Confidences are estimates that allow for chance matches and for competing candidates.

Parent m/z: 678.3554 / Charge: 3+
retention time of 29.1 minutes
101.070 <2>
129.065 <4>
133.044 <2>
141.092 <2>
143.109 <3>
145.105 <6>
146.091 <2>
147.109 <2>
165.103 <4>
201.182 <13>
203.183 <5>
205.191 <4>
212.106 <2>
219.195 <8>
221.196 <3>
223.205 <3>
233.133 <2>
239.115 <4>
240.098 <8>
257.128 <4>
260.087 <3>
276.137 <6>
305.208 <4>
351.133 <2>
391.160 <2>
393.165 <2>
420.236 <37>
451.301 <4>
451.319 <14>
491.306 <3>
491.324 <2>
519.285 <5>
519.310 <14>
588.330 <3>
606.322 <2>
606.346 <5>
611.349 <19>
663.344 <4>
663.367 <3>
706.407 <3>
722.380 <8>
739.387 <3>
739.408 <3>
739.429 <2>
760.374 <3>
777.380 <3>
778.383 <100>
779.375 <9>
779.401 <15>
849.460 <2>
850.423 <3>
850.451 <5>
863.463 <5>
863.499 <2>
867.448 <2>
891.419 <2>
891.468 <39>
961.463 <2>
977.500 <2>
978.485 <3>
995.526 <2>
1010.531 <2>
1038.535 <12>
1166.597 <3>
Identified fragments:
| m/z | ion |
|---|---|
| 451.319 | y1 |
| 611.349 | y2 |
| 739.408 | y3 |
| 995.526 | y5 |
| 420.236 | b1 |
| 519.310 | b2 |
| 606.346 | b3 |
| 663.367 | b4 |
| 778.383 | b5 |
| 891.468 | b6 |
| 1038.535 | b7 |
| 1166.597 | b8 |
| 722.380 | y3-NH3 |
| 849.460 | y4-H2O |
| 850.451 | y4-NH3 |
| 978.485 | y5-NH3 |
| 588.330 | b3-H2O |
| 760.374 | b5-H2O |
| 491.306 | a2 |
| 260.087 | int(SGD) |
| 276.137 | int(FQ) |
| 101.070 | immonium Q |
| 133.044 | immonium C(cam) |
Assignment: [iTRAQ8plex]-DVSGDIFQQQC[Carbamidomethyl]K[iTRAQ8plex] - near certain, 99%
Modifications: an iTRAQ 8-plex tag on the N-terminus, carbamidomethylation on C11 and an iTRAQ 8-plex tag on K12; Formula: C73[13C]14H141N23[15N]2O28S; Calculated monoisotopic mass: 2032.0509 Da; Precursor error: -3.2 ppm; Matched intensity: 64%; Bonds covered: 11 of 11; Source protein: Glucose-6-phosphate 1-dehydrogenase (G6PD, A0ABI7VT67); Order not shown by the fragments: none

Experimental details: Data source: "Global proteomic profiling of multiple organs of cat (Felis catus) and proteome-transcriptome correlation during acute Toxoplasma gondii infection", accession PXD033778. The sample material stems from Felis catus. Recorded for this sample: time: 7 days post-infection. Peptides were produced with trypsin as the protease. Source instrument: TripleTOF 5600.